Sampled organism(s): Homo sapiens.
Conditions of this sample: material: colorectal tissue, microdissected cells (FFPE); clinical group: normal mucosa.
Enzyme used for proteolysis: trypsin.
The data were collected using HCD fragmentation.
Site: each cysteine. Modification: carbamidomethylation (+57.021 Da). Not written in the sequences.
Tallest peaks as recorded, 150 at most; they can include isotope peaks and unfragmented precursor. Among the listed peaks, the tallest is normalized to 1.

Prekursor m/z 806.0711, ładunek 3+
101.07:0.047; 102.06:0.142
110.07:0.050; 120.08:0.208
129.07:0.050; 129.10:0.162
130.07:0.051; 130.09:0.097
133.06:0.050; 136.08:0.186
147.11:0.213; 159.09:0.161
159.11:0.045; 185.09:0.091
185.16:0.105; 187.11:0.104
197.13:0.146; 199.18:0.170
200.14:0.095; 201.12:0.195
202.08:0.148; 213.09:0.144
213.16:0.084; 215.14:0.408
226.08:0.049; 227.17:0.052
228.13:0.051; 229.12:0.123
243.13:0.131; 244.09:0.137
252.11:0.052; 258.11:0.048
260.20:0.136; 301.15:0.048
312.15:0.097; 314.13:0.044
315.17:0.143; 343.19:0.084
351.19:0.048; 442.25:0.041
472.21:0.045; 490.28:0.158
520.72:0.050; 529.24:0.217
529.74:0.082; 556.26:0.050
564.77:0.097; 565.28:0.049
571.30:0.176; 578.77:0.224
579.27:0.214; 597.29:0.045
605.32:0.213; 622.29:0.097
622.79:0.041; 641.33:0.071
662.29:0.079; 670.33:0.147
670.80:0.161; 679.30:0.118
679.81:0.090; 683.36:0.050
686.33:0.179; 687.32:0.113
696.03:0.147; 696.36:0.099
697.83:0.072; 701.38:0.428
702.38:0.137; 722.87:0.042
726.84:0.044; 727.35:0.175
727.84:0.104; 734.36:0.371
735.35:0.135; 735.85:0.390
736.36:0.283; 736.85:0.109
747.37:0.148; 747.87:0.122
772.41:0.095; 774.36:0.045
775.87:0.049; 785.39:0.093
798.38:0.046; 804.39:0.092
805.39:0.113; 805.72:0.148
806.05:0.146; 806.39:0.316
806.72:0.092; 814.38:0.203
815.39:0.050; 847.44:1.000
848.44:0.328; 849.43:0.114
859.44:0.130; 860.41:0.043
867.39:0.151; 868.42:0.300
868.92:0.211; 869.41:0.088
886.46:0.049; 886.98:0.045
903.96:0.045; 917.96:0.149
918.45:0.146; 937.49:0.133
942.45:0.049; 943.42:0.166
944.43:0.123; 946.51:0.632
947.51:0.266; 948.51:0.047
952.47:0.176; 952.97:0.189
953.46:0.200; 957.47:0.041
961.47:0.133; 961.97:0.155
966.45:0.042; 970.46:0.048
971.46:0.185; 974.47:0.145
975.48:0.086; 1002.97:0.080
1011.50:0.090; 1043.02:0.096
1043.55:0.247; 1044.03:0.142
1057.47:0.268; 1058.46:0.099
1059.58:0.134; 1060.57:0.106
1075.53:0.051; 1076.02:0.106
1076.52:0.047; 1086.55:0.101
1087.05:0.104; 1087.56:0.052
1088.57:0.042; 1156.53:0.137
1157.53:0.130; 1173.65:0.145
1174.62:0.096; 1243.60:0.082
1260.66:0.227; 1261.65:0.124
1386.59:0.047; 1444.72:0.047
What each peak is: y1 (147.11), y2 (260.20), y4 (490.28), y5 (605.32), y6 (734.36), y7 (847.44), y8 (946.51), y9 (1059.58), y10 (1173.65), y11 (1260.66), b2 (343.19), b3 (442.25), b4 (571.30), b5 (686.33), b6 (814.38), b7 (943.42), b7++ (472.21), b8 (1057.47), b8++ (529.24), b9 (1156.53), b9++ (578.77), b10++ (622.29), b11++ (679.30), b12++ (735.85), b13++ (785.39), y1-H2O (129.10), y1-NH3 (130.09), b8-NH3++ (520.72), b11-NH3++ (670.80), b12-H2O++ (726.84), b12-NH3++ (727.35), internal VS-CO (159.11), internal LV-CO (185.16), internal VS (187.11), internal NL-CO (200.14), internal VE-CO (201.12), internal SN (202.08), internal LV (213.16), internal IE-CO (215.14), internal NL (228.13), internal VE (229.12), internal IE (243.13), internal N[Deamidated]Q (244.09), internal QE (258.11), internal NVS (301.15), internal SNL (315.17), imm Q (101.07), imm E (102.06), imm W (159.09), b8++ isotope (529.74), b9++ isotope (579.27), b10++ isotope (622.79), b11++ isotope (679.81), b12++ isotope (736.36), b12++ 2nd isotope (736.85), b6 isotope (815.39), y7 isotope (848.44), b7 isotope (944.43), y8 isotope (947.51), y8 2nd isotope (948.51), b8 isotope (1058.46), b9 isotope (1157.53)
Top candidate: WRVEN[Deamidated]QENVSNLVIEDTELK - fairly high; else WRVENQ[Deamidated]ENVSNLVIEDTELK - very low
Modifications: deamidation on N5 | Calculated monoisotopic mass: 2415.1918 Da | Precursor mass error: -0.1 ppm | Cleavages seen: 17 of 19 | Taxon: Homo sapiens